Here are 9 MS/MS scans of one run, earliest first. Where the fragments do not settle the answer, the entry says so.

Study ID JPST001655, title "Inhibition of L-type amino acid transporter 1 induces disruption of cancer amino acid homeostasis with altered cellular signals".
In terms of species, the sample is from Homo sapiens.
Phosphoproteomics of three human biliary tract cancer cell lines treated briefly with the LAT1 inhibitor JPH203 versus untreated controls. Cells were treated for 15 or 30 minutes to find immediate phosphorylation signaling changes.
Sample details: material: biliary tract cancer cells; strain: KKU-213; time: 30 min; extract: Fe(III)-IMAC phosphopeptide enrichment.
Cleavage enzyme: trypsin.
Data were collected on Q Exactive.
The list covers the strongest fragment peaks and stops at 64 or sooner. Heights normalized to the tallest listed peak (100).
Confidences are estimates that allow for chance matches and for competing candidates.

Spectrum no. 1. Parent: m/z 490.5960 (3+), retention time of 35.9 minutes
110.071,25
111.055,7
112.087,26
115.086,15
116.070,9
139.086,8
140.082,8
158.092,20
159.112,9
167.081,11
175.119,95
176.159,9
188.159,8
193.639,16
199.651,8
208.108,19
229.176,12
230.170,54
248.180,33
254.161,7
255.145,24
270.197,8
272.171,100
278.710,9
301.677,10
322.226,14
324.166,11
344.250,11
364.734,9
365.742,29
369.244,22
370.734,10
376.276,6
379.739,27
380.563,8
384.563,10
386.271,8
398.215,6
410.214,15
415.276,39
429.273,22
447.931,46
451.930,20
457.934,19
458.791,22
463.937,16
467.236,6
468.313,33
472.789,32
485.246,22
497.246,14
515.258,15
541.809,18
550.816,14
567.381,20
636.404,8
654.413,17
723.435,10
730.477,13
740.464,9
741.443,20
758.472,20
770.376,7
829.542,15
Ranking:
1. [TMT6plex]-RVVSSVSSS[Phospho]PR (95%)
Marked peaks: 175.119 = y1 | 272.171 = y2 | 386.271 = b1 | 193.639 = b1²⁺ | 758.472 = b5 | 379.739 = b5²⁺ | 429.273 = b6²⁺ | 472.789 = b7²⁺ | 158.092 = y1-NH3 | 254.161 = y2-H2O | 255.145 = y2-NH3 | 515.258 = y5-H3PO4 | 468.313 = b2-NH3 | 567.381 = b3-NH3 | 654.413 = b4-NH3 | 740.464 = b5-H2O | 741.443 = b5-NH3 | 370.734 = b5-H2O²⁺ | 550.816 = b9-H3PO4²⁺ | 730.477 = a5 | 457.934 = prec-H3PO4³⁺ | 112.087 = imm(R-NH3) | 230.170 = tag ion

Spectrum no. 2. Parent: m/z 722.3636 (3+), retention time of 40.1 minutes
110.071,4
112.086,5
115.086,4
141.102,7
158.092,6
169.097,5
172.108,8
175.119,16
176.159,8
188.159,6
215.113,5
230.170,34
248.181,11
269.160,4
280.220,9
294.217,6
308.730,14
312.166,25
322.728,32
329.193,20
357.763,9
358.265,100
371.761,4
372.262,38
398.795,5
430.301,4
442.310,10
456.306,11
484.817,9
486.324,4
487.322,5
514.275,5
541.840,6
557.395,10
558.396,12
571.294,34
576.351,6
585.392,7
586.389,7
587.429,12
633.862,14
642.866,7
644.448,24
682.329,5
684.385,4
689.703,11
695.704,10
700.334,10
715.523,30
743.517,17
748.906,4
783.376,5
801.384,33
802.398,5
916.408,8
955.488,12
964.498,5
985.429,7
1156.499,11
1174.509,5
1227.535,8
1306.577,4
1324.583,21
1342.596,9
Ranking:
1. [TMT6plex]-K[TMT6plex]GVPAGNS[Phospho]DTEGGQPGR (99%)
Marked peaks: 175.119 = y1 | 329.193 = y3 | 514.275 = y5 | 571.294 = y6 | 700.334 = y7 | 801.384 = y8 | 916.408 = y9 | 587.429 = b1 | 294.217 = b1²⁺ | 644.448 = b2 | 322.728 = b2²⁺ | 743.517 = b3 | 372.262 = b3²⁺ | 456.306 = b5²⁺ | 484.817 = b6²⁺ | 541.840 = b7²⁺ | 158.092 = y1-NH3 | 215.113 = y2-NH3 | 312.166 = y3-NH3 | 682.329 = y7-H2O | 783.376 = y8-H2O | 985.429 = y10-H3PO4 | 1156.499 = y12-H3PO4 | 1227.535 = y13-H3PO4 | 1324.583 = y14-H3PO4 | 576.351 = b8-H3PO4²⁺ | 633.862 = b9-H3PO4²⁺ | 684.385 = b10-H3PO4²⁺ | 748.906 = b11-H3PO4²⁺ | 715.523 = a3 | 689.703 = prec-H3PO4³⁺ | 141.102 = internal PA-CO | 169.097 = internal PA | 112.086 = imm(R-NH3) | 230.170 = tag ion

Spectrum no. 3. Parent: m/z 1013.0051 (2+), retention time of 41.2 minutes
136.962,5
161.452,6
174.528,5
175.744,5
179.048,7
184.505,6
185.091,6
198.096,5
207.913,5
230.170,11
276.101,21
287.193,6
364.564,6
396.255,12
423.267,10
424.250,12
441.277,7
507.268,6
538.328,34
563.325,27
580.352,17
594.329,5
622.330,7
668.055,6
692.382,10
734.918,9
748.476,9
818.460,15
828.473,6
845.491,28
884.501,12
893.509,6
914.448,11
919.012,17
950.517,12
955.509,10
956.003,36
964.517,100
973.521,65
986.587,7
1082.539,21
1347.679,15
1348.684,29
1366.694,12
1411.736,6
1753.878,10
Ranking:
1. [TMT6plex]-GHRPVS[Phospho]PAPGASGLRPC[Carbamidomethyl] (90%)
Marked peaks: 179.048 = y1 | 276.101 = y2 | 914.448 = y9 | 1082.539 = y11 | 287.193 = b1 | 424.250 = b2 | 580.352 = b3 | 1347.679 = y14-H3PO4 | 563.325 = b3-NH3 | 845.491 = b6-H3PO4 | 396.255 = a2 | 230.170 = tag ion

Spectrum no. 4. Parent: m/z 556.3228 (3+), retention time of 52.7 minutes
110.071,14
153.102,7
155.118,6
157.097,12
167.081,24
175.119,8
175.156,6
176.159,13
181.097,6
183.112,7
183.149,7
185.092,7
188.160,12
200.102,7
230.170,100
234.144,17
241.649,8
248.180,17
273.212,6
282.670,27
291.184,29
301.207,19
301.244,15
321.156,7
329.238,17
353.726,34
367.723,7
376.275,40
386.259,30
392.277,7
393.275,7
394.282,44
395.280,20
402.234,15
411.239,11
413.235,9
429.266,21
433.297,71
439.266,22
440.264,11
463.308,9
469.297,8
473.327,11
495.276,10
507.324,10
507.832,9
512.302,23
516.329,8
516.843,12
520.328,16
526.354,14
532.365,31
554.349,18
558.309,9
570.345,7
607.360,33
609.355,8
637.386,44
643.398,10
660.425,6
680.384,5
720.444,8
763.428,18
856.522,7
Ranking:
1. [TMT6plex]-AQT[Dehydrated]PPGPSLSGSK[TMT6plex] (90%)
Marked peaks: 376.275 = y1 | 463.308 = y2 | 520.328 = y3 | 607.360 = y4 | 720.444 = y5 | 301.207 = b1 | 429.266 = b2 | 512.302 = b3 | 609.355 = b4 | 763.428 = b6 | 495.276 = b3-NH3 | 273.212 = a1 | 230.170 = tag ion

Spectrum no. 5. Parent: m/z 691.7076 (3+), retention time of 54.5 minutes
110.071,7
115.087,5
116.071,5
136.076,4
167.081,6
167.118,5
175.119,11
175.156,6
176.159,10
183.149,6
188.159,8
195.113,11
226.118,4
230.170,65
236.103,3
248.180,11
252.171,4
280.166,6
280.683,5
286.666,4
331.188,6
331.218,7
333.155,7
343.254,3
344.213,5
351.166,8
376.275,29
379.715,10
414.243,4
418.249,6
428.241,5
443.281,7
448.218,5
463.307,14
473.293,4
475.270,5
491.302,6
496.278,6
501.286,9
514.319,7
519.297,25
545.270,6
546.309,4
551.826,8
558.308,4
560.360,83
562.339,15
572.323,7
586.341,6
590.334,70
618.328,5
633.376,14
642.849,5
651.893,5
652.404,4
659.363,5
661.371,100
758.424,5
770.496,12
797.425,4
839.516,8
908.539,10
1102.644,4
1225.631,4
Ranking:
1. [TMT6plex]-TSTAAPPPPSS[Phospho]PLPSK[TMT6plex] (90%)
2. [TMT6plex]-TSTAAPPPPS[Phospho]SPLPSK[TMT6plex] (5%)
The peaks do not settle the modification site.
Marked peaks (first sequence): 376.275 = y1 | 463.307 = y2 | 560.360 = y3 | 280.683 = y3²⁺ | 770.496 = y5 | 331.218 = b1 | 418.249 = b2 | 519.297 = b3 | 590.334 = b4 | 661.371 = b5 | 758.424 = b6 | 839.516 = y6-H3PO4 | 501.286 = b3-H2O | 572.323 = b4-H2O | 491.302 = a3 | 562.339 = a4 | 633.376 = a5 | 167.118 = internal PP-CO | 195.113 = internal PP | 230.170 = tag ion

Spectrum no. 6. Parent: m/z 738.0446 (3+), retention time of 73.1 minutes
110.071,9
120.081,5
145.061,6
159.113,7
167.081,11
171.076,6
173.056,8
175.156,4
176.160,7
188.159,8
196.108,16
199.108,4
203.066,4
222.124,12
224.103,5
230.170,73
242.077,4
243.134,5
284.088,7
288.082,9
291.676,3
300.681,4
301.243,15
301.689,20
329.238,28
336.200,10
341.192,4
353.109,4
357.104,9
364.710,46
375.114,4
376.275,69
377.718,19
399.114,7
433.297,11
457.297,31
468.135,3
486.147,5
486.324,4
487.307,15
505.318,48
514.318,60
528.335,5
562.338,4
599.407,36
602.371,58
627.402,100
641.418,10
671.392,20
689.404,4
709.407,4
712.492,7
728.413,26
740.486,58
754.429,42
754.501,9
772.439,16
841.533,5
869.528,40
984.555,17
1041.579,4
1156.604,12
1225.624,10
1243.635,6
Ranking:
1. [TMT6plex]-VQGLLEN[Deamidated]GDS[Phospho]VTSPEK[TMT6plex] (90%)
Marked peaks: 376.275 = y1 | 505.318 = y2 | 602.371 = y3 | 301.689 = y3²⁺ | 689.404 = y4 | 329.238 = b1 | 457.297 = b2 | 514.318 = b3 | 627.402 = b4 | 740.486 = b5 | 869.528 = b6 | 984.555 = b7 | 1041.579 = b8 | 1156.604 = b9 | 487.307 = y2-H2O | 671.392 = y4-H2O | 336.200 = y4-H2O²⁺ | 772.439 = y5-H2O | 1225.624 = b10-H3PO4 | 301.243 = a1 | 486.324 = a3 | 599.407 = a4 | 712.492 = a5 | 841.533 = a6 | 145.061 = internal N[Deamidated]G-CO | 173.056 = internal N[Deamidated]G | 243.134 = internal LE | 288.082 = internal N[Deamidated]GD | 230.170 = tag ion

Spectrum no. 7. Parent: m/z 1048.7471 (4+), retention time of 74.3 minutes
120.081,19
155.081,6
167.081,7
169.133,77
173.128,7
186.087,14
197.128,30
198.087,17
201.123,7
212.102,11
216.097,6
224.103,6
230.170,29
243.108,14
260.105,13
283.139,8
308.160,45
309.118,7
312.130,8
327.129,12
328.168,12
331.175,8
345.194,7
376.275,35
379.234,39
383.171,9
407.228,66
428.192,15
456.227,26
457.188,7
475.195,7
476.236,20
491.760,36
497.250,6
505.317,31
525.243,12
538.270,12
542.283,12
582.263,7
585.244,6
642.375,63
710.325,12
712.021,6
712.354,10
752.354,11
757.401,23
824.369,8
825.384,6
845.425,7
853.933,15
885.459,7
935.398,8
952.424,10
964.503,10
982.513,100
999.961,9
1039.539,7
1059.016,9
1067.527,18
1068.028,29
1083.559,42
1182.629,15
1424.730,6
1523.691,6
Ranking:
1. [TMT6plex]-PVM[Oxidation]QGTGMQGASIQGGSQPGGFS[Phospho]PGQNQVTPQDHEK[TMT6plex] (75%)
2. [TMT6plex]-PVM[Oxidation]QGT[Phospho]GMQGASIQGGSQPGGFSPGQNQVTPQDHEK[TMT6plex] (5%)
The peaks do not settle the modification site.
Marked peaks (first sequence): 376.275 = y1 | 505.317 = y2 | 642.375 = y3 | 757.401 = y4 | 885.459 = y5 | 982.513 = y6 | 491.760 = y6²⁺ | 1083.559 = y7 | 542.283 = y7²⁺ | 1182.629 = y8 | 1424.730 = y10 | 853.933 = y13²⁺ | 964.503 = y6-H2O | 845.425 = y13-NH3²⁺ | 1067.527 = y18-H3PO4²⁺ | 198.087 = internal GTG-H2O | 212.102 = internal PGG | 216.097 = internal GTG | 243.108 = internal QGG | 283.139 = internal QPG | 525.243 = internal PGQNQ | 120.081 = imm(F) | 230.170 = tag ion | 1068.028 = y18-H3PO4²⁺ iso1

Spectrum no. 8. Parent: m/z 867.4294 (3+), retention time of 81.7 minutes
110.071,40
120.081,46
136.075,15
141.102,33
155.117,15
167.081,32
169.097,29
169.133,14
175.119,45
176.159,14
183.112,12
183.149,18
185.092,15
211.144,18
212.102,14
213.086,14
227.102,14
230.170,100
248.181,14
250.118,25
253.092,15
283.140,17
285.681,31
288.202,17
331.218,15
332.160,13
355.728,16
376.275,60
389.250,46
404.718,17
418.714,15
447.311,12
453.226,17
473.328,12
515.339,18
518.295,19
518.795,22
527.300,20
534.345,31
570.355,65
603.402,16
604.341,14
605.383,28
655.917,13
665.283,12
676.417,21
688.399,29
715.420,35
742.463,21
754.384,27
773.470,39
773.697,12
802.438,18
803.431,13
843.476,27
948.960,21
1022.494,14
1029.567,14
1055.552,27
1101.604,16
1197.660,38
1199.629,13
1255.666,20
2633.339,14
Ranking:
1. [TMT6plex]-TRT[Phospho]PASIN[Deamidated]AT[Phospho]PANINLADLTR (50%)
2. [TMT6plex]-TRT[Phospho]PAS[Phospho]INATPANINLADLTR as its M+1 isotope (35%)
3. [TMT6plex]-TRT[Phospho]PASINAT[Phospho]PANINLADLTR as its M+1 isotope (5%)
Marked peaks (first sequence): 175.119 = y1 | 389.250 = y3 | 688.399 = y6 | 802.438 = y7 | 1029.567 = y9 | 1197.660 = y11 | 331.218 = b1 | 418.714 = b5²⁺ | 570.355 = b3-H3PO4 | 285.681 = b3-H3PO4²⁺ | 453.226 = b6-H2O²⁺ | 527.300 = b8-H3PO4²⁺ | 283.140 = internal PAN | 230.170 = tag ion

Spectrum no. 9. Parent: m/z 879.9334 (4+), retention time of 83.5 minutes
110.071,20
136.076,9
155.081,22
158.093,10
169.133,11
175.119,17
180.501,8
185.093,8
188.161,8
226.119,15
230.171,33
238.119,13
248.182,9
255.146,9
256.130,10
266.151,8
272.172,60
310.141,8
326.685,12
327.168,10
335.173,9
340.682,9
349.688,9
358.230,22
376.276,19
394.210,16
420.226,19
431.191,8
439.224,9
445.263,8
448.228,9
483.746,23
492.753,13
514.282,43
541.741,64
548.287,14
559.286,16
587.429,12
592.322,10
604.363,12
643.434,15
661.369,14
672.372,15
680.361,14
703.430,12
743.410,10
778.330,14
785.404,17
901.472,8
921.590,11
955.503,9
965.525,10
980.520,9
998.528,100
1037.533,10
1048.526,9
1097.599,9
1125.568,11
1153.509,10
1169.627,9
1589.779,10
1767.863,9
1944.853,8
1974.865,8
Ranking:
1. [TMT6plex]-QSS[Phospho]PSTNAALPGPPAQLMDSSAVPGTALGTEPR as its M+2 isotope (50%)
2. [TMT6plex]-QSS[Phospho]PSTNAALPGPPAQ[Deamidated]LMDSSAVPGTALGTEPR as its M+1 isotope (40%)
The 1 Da shift has two readings: isotope or deamidation.
Marked peaks (first sequence): 175.119 = y1 | 272.172 = y2 | 559.286 = y5 | 672.372 = y6 | 743.410 = y7 | 901.472 = y9 | 998.528 = y10 | 1097.599 = y11 | 358.230 = b1 | 445.263 = b2 | 1153.509 = b9 | 158.093 = y1-NH3 | 255.146 = y2-NH3 | 980.520 = y10-H2O | 514.282 = b3-H3PO4 | 778.330 = b5-H2O | 238.119 = internal PGT-H2O | 256.130 = internal PGT | 266.151 = internal PPA | 327.168 = internal PGTA | 394.210 = internal PPAQ | 420.226 = internal PGPPA | 548.287 = internal PGPPAQ | 230.171 = tag ion